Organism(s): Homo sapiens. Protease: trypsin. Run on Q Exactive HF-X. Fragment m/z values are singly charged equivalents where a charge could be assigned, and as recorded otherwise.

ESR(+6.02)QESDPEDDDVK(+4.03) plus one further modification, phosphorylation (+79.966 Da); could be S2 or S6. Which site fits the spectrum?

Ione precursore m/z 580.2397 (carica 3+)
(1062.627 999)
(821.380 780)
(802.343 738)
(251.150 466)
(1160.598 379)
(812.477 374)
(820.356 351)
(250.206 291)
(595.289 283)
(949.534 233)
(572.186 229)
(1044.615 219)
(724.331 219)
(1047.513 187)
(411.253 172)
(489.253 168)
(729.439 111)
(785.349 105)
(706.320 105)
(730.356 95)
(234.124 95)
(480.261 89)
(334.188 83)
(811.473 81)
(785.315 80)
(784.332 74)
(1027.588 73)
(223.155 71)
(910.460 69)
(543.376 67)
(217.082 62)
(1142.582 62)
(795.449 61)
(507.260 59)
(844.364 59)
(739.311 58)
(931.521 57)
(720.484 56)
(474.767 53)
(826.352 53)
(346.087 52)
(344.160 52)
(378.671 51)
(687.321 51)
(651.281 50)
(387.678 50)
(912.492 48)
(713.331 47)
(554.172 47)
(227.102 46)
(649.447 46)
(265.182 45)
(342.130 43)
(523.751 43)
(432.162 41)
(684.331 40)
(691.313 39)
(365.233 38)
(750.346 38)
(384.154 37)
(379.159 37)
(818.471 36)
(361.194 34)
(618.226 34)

With the modification on S6 there is a fit to b_2 at 217.082 and b_4 at 507.260; with it on S2 there is not. Answer: S6 (ESR(+6.02)QES(+79.97)DPEDDDVK(+4.03)).

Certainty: 95%
Fragment assignments: 217.082 = b_2 | 250.206 = y_2 | 342.130 = internal DPE | 346.087 = internal DDD | 361.194 = b_3-18 | 365.233 = y_3 | 480.261 = y_4 | 489.253 = b_4-18 | 507.260 = b_4 | 572.186 = internal PEDDD | 595.289 = y_5 | 706.320 = y_6-18 | 724.331 = y_6 | 820.356 = b_7-98 | 821.380 = y_7